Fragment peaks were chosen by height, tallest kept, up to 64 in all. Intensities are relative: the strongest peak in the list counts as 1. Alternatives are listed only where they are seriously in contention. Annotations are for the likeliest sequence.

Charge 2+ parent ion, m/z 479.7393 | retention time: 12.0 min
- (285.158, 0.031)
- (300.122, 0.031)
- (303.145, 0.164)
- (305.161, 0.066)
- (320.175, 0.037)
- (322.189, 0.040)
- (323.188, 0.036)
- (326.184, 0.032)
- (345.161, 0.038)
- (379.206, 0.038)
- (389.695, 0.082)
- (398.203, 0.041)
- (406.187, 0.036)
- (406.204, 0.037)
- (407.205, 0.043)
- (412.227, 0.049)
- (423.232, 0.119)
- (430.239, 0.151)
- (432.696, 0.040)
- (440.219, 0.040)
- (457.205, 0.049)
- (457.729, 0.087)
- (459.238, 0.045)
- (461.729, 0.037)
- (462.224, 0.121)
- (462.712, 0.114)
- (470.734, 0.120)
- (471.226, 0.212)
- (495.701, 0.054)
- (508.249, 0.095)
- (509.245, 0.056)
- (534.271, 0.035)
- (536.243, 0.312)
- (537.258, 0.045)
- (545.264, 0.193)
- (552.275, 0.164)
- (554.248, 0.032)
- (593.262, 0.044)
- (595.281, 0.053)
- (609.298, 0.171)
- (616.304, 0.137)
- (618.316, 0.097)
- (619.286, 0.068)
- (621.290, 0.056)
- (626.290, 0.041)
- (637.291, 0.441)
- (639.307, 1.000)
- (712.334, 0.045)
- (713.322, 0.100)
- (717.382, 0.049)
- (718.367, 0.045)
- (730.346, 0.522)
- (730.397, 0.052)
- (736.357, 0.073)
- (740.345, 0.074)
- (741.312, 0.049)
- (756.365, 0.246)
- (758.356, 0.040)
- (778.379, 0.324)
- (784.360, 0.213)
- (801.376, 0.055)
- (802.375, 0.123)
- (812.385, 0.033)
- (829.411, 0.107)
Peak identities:
mz,ion
322.189,y_2 +FR
423.232,y_3 +T
552.275,y_4 +E
639.307,y_5 +S
398.203,y_6^2+ +R
407.205,b_3 +YRS
536.243,b_4 +E
637.291,b_5 +T
784.360,b_6 +F
305.161,y_2-17
406.204,y_3-17
534.271,y_4-18
621.290,y_5-18
778.379,y_6-17
389.695,y_6-17^2+
303.145,b_2-17
619.286,b_5-18
379.206,a_3
508.249,a_4
609.298,a_5
756.365,a_6
470.734,prec-18^2+
471.226,prec-17^2+
Sequence: YRSETFR
Estimated probability: 99%
Elemental formula: C42H63N13O13
Monoisotopic mass: 957.4668 Da
Intensity explained: 57%
Bonds covered: 6 of 6
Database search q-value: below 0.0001
Probably co-isolated: MVNADSPAR/2 at m/z 480.73, with y_4 430.239, y_5 545.264, y_6 616.304, y_7 730.346, y_8 829.411

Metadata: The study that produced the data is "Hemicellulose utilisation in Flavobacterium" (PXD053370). Sample species: Flavobacterium sp. F52. Sample conditions: strain: DSM2064 (UW101); material: whole cells; medium: minimal A medium with xyloglucan. Cleavage enzyme: trypsin. Acquisition instrument: Orbitrap Fusion.